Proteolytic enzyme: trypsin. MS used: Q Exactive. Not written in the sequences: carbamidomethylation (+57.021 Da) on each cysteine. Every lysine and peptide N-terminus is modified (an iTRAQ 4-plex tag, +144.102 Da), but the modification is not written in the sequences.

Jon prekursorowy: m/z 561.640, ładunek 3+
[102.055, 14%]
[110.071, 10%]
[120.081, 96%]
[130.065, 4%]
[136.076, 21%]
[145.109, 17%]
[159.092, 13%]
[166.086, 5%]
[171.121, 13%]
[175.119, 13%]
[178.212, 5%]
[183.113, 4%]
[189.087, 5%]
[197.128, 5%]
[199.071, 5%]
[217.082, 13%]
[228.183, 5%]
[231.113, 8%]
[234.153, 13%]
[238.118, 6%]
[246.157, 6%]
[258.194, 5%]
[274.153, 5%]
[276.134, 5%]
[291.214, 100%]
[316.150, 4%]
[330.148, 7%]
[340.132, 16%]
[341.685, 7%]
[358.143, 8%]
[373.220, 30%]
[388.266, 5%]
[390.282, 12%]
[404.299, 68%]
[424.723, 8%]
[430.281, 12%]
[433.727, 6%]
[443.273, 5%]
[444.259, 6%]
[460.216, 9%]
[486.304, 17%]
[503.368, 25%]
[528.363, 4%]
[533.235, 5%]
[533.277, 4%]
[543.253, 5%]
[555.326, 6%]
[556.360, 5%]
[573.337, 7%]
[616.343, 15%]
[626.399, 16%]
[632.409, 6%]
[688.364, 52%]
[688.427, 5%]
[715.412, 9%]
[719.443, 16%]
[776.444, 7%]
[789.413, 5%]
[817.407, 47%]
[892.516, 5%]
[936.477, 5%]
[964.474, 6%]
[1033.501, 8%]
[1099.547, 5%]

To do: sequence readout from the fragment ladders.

In neutral form, the 3+ precursor at m/z 561.640 has a mass of 1681.898 Da.

In the y series, reading runs from the C-terminus and begins at water plus a proton (19.018):
y1 291.214: +272.196 = K(+144.10)
y2 404.299: +113.085 = L/I
y3 503.368: +99.069 = V
y4 632.409: +129.041 = E
y5 719.443: +87.034 = S
Remainder from the last y ion to MH+: 963.46 = an unread stretch

Take a proton (1.007) as the start and read the b series from the N-terminus:
b1 258.194: +257.187 = L/I with the terminal +144.10
b2 373.220: +115.026 = D
b3 486.304: +113.084 = L/I
b4 573.337: +87.033 = S
b5 688.364: +115.027 = D
b6 817.407: +129.043 = E
b7 964.474: +147.067 = F

Matched to LDISDEFSEVIK, 1681.902 Da calc. The mass differences alone cannot distinguish L from I.

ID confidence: high
Fragment ions:
291.214  y1
404.299  y2
503.368  y3
632.409  y4
719.443  y5
258.194  b1
373.220  b2
486.304  b3
573.337  b4
688.364  b5
817.407  b6
964.474  b7
555.326  b4-H2O
1033.501  b8-H2O
789.413  a6
936.477  a7
189.087  SE-CO internal
199.071  SE-H2O internal
217.082  SE internal
316.150  DIS internal
102.055  Imm-E
120.081  Imm-F
145.109  tag ion